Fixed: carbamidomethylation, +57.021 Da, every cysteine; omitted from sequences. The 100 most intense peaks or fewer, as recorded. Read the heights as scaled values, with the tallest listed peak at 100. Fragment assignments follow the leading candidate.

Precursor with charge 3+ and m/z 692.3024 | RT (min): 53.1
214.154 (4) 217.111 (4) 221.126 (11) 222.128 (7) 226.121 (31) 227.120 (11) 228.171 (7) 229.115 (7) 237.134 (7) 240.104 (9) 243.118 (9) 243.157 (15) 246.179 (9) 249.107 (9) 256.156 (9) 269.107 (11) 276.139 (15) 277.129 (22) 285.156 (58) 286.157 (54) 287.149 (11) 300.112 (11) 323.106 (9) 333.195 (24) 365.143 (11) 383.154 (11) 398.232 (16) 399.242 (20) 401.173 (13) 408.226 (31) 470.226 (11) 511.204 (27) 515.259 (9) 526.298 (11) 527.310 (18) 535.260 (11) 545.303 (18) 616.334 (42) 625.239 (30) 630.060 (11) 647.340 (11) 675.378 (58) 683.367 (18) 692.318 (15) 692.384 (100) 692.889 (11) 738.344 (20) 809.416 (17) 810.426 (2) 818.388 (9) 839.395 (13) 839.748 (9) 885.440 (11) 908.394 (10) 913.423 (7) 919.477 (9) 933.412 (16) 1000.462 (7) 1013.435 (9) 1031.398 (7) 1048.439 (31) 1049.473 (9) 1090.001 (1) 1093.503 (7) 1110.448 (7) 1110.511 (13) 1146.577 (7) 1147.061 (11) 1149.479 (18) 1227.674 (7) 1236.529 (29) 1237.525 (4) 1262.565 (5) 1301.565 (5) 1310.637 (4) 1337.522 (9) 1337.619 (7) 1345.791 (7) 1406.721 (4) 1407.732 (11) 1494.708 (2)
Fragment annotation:
333.195  y2+
616.334  y4+
818.388  y6+
933.412  y7+
1048.439  y8+
1149.479  y9+
1236.529  y10+
269.107  b2+
383.154  b3+
511.204  b4+
625.239  b5+
738.344  b6+
839.395  b7+
1031.398  y8-NH3+
365.143  b3-H2O+
908.394  b8-H2O+
1237.525  y10+ iso1
Best hit: HMNQNLTSTDDSDPWWK
Est. probability: 99%
Modified residues: none; Formula: C89H127N25O31S; Monoisotopic mass: 2073.8851 Da; Matched intensity: 26%; Backbone bonds with an ion: 12 of 16; Precursor neutral mass: 2073.885 Da

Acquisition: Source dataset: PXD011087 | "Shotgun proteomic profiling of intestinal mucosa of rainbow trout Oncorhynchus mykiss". The sample under study is from Oncorhynchus mykiss. Sample details: material: posterior intestinal mucosa; treatment: Yersinia ruckeri biotype 1 (CSF007-82) bath exposure; time: 3 days post exposure; extract: FASP tryptic digest. The peptides result from digestion with trypsin. MS/MS acquired on TripleTOF 5600.